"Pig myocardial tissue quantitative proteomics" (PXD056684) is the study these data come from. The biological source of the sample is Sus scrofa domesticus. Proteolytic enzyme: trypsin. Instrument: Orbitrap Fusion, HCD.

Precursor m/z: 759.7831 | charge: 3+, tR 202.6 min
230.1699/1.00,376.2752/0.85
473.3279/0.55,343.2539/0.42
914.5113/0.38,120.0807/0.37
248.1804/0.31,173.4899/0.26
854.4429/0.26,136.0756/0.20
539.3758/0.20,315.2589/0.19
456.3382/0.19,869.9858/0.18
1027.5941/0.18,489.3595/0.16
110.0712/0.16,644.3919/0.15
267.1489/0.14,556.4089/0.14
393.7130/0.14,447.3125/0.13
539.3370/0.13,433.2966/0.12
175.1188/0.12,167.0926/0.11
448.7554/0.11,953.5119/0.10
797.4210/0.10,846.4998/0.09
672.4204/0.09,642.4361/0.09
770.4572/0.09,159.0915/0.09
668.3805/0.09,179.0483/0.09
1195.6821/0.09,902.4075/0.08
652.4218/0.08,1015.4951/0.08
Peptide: [+229.1629]-LPVPPLQQTLDH[+57.0215]YLK[+229.1629]
How sure: 40%
Other candidates: other (60%)
Neutral mass: 2276.327 Da
Explained peaks:
  376.2752 y1
  489.3595 y2
  652.4218 y3
  846.4998 y4
  869.9858 y12++
  343.2539 b1
  539.3758 b3
  315.2589 a1
  110.0712 imm(H)
  136.0756 imm(Y)
  230.1699 intact tag